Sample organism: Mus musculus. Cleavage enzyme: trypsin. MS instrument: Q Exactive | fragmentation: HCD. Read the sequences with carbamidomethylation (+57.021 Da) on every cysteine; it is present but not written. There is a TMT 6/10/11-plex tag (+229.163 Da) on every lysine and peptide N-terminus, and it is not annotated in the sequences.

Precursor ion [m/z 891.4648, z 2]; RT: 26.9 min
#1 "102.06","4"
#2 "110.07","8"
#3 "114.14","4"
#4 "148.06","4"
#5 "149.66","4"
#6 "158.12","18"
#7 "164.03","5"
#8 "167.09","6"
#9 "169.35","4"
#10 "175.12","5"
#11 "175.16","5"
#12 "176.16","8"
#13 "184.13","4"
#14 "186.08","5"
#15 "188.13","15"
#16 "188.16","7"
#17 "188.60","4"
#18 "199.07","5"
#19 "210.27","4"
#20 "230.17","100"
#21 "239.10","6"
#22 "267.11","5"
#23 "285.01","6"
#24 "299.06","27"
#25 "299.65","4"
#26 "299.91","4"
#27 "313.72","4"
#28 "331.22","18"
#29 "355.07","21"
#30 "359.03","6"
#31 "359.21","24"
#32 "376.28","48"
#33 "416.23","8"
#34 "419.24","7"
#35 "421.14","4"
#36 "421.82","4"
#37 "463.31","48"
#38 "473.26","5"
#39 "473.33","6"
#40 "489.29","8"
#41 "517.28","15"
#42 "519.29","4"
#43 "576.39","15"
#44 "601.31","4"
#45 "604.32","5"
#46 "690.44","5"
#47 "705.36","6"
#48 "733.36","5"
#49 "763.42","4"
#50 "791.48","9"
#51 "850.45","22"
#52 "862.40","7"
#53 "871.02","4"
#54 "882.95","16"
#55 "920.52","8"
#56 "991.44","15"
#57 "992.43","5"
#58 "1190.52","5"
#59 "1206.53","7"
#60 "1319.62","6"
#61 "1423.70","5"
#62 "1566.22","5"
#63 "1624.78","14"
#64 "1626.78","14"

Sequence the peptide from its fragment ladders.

The neutral mass is 1780.915 Da for the 2+ precursor at m/z 891.4648.

y-ion series, C-terminus onward, starting at 19.018 (water plus a proton):
y1 376.28: +357.26 = K(+229.16)
y2 463.31: +87.03 = S
y3 576.39: +113.08 = L/I
y4 690.44: +114.05 = N
y5 791.48: +101.04 = T
y6 920.52: +129.04 = E
Remainder from the last y ion to MH+: 861.40 = a gap, not read here

b ladder, starting at 1.007 for a proton, read from the N-terminus:
b1 359.21: +358.20 = E with the terminal +229.16
b2 416.23: +57.02 = G
b3 517.28: +101.05 = T
b4 604.32: +87.04 = S
b5 733.36: +129.04 = E
b6 862.40: +129.04 = E
b7 991.44: +129.04 = E
b9 1206.53: +215.09 = a gap consistent with N + T, or Q + S
b10 1319.62: +113.09 = L/I
Last b -> MH+ - H2O (whole peptide): 444.29 = a gap consistent with K(+229.16) + S

Matched peptide: EGTSEEETNLSK. Calculated mass: 1780.910 Da. The steps do not tell L from I, so the letters chosen there are not shown by the ladders.

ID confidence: high, 99%
Peak identities: Imm-E = 102.06; intact tag = 230.17; a1+ = 331.22; b1+ = 359.21; y1+ = 376.28; b2+ = 416.23; y2+ = 463.31; a3+ = 489.29; b3+ = 517.28; y3+ = 576.39; b4+ = 604.32; y4+ = 690.44; a5+ = 705.36; b5+ = 733.36; y5+ = 791.48; b6+ = 862.40; parent-NH3++ = 882.95; y6+ = 920.52; b7+ = 991.44; b9+ = 1206.53; b10+ = 1319.62